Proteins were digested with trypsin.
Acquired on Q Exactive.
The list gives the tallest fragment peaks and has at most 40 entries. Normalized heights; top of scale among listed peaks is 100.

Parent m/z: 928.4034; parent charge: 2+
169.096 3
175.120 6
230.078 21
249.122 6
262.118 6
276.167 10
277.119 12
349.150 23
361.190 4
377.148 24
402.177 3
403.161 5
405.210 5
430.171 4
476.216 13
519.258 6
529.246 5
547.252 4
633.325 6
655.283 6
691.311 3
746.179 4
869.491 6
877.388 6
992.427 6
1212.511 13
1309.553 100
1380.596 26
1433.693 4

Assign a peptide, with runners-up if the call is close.
DGGFVAPGYDEDLDETR
Reliability: very strong, 99%

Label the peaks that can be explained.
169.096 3 internal AP
175.120 6 y(1)
230.078 21 b(3)
249.122 6 unknown
262.118 6 internal GGF
276.167 10 y(2)
277.119 12 unknown
349.150 23 a(4)
361.190 4 internal GGFV
377.148 24 b(4)
402.177 3 unknown
403.161 5 unknown
405.210 5 y(3)
430.171 4 unknown
476.216 13 b(5)
519.258 6 a(6)
529.246 5 b(6)-H2O
547.252 4 b(6)
633.325 6 y(5)
655.283 6 y(11) 2+
691.311 3 unknown
746.179 4 unknown
869.491 6 unknown
877.388 6 y(7)
992.427 6 y(8)
1212.511 13 y(10)
1309.553 100 y(11)
1380.596 26 y(12)
1433.693 4 unknown